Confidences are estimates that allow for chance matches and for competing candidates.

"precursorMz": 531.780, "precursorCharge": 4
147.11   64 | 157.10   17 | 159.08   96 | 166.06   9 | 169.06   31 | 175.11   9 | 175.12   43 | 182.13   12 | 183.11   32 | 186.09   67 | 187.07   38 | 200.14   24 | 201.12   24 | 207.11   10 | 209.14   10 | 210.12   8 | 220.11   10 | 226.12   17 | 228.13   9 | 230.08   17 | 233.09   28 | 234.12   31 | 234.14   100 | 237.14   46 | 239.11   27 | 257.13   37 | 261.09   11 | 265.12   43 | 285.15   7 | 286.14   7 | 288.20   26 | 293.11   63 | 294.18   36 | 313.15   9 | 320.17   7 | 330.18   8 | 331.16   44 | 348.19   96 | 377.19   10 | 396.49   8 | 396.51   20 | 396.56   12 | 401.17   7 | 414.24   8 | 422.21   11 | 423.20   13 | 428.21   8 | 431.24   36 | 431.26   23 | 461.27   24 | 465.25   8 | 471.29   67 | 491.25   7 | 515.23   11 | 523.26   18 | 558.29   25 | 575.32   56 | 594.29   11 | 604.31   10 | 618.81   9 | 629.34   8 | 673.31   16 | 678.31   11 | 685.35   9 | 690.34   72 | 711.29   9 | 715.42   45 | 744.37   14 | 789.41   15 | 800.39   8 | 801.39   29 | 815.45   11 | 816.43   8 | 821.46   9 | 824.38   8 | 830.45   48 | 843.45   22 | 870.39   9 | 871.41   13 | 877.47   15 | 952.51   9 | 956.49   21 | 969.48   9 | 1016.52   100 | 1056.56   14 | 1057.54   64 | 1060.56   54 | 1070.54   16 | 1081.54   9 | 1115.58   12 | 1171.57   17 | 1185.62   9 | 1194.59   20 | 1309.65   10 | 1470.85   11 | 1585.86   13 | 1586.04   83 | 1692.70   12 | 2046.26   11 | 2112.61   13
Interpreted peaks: 147.11 (y1); 234.14 (y2); 239.11 (b3-H2O); 257.13 (b3); 285.15 (internal-GQV); 330.18 (y3-H2O); 331.16 (y3-NH3); 348.19 (y3); 422.21 (internal-GQVH); 428.21 (internal-VVDN); 461.27 (y4); 558.29 (y5-NH3); 575.32 (y5); 594.29 (b6); 618.81 (b12++); 673.31 (y6-NH3); 690.34 (y6); 789.41 (y7); 816.43 (y15++)
Likeliest peptide: AGQVHTGFNRPAVVDNINSK (confident)
Mods: none
Calculated mass: 2123.0872 Da
Cleavages seen: 11 of 19
Order not shown by the fragments: A1-Q3, V4-H5, G7-A12

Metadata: Species: Schistosoma mansoni. Recorded for this sample: material: esophageal fragment; time: adult, 45 days after mouse infection. Protein digestion was performed with trypsin.